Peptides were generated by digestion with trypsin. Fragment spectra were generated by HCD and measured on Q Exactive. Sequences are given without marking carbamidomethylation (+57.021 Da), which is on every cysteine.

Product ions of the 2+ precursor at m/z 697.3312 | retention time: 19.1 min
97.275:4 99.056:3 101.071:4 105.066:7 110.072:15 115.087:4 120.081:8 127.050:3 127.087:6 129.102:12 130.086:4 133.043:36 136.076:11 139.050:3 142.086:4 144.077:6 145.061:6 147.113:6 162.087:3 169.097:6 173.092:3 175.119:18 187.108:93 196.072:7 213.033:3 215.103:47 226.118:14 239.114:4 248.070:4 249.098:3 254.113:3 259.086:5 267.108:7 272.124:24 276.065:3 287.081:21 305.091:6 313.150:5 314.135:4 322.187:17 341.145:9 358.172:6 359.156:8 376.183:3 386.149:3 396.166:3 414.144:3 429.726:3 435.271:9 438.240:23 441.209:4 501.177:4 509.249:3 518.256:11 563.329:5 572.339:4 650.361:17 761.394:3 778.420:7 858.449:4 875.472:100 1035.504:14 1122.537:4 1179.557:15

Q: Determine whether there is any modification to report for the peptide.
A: No.

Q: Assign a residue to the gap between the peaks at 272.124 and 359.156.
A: Taking the difference yields 87.032, in agreement with serine (S), residue mass 87.032.

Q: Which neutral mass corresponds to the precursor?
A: Applying (m/z − 1.00728) × 2 yields 1392.648 Da.

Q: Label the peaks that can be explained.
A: y1 +R (175.119); y2 +F (322.187); y3 +I (435.271); y4 +Q (563.329); y5 +S (650.361); y6 +Q (778.420); y7 +P (875.472); y7(2+) (438.240); y8 +C (1035.504); y8(2+) (518.256); y9 +S (1122.537); y10 +G (1179.557); b2 +DV (215.103); b3 +G (272.124); b4 +S (359.156); y6-NH3 (761.394); y7-NH3 (858.449); y7-NH3(2+) (429.726); y8-H2O(2+) (509.249); b3-H2O (254.113); b4-H2O (341.145); b5-H2O (501.177); a2 (187.108); internal GS-H2O (127.050); internal GS (145.061); internal PQ (226.118); internal SC (248.070); internal GSC-H2O (287.081); internal GSC (305.091); internal PQS (313.150); internal CPQ (386.149); internal PQSQ (441.209); immonium Q (101.071); immonium F (120.081); immonium C(cam) (133.043)

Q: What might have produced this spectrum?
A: DVGSCPQSQIFR (0.99)

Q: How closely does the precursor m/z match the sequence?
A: From the calculated m/z, 697.3301, an error of +1.6 ppm follows.

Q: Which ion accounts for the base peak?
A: m/z 875.472 is identified as y7, representing the last 7 residues (PQSQIFR), charge 1+.

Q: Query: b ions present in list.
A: b2, b3 and b4.